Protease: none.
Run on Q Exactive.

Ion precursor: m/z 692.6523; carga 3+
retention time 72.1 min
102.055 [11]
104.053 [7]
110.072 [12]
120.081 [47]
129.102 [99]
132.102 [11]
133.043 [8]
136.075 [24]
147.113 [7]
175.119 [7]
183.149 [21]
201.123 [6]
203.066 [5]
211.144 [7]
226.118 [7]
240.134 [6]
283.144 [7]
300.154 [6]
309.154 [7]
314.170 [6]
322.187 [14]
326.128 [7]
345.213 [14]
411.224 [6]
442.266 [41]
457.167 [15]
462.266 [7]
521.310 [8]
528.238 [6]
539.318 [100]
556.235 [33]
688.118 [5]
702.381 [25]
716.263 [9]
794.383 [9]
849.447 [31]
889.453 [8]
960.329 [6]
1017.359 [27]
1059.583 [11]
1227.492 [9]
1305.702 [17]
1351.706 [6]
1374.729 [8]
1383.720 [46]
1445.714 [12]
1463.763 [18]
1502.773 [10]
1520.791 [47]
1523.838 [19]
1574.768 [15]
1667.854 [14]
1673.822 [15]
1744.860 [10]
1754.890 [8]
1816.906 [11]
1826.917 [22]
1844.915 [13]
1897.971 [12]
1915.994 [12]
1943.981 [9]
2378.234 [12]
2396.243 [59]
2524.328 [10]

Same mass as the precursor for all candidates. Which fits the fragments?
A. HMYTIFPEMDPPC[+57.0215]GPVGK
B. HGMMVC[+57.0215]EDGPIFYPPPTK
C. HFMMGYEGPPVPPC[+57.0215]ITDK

The answer is B. Series b and y, matched ions: 2 for A, 14 for B and 1 for C.

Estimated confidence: 99%
Annotated peaks:
102.055	immonium E
104.053	immonium M
110.072	immonium H
120.081	immonium F
129.102	y1-H2O
133.043	immonium C(cam)
136.075	immonium Y
147.113	y1
326.128	b3
345.213	y3
442.266	y4
457.167	b4
521.310	y5-H2O
528.238	a5
539.318	y5
556.235	b5
702.381	y6
716.263	b6
849.447	y7
960.329	b8
1017.359	b9
1059.583	y9
1227.492	b11